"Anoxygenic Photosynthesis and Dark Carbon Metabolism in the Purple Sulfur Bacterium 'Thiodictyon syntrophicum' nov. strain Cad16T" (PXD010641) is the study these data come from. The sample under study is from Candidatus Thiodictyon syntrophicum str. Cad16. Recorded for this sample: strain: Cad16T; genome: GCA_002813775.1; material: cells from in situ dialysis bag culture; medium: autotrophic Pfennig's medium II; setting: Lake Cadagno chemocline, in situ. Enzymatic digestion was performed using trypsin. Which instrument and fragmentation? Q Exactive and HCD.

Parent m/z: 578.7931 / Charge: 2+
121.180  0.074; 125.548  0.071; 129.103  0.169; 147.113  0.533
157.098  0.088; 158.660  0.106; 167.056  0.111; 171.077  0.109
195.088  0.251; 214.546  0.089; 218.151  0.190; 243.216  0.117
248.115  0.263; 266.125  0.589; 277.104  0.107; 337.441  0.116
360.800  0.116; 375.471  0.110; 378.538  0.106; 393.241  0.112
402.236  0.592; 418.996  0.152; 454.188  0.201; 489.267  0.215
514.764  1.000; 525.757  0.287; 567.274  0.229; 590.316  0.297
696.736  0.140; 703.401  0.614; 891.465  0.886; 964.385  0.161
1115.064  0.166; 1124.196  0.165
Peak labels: 147.113 y1, 218.151 y2, 402.236 y4, 489.267 y5, 590.316 y6, 703.401 y7, 891.465 y9, 514.764 y10^2+, 266.125 b3, 454.188 b5, 567.274 b6, 129.103 y1-18, 248.115 b3-18, 195.088 internal GH
Call: AGHGMITSPSAK
Estimated confidence: firm, 99%
Elemental formula: C48H81N15O16S | Precursor error: +0.9 ppm | Share of listed intensity explained: 71% | Cleavages seen: 8 of 11 | Source protein: Ribulose bisphosphate carboxylase (cbbM, H9ZYN0) | Protein positions: 291-302 | Taxon: Candidatus Thiodictyon | Observed mass: 1155.572 Da | Order not fixed by the main ion series: A1-G2, G4-M5, P9-S10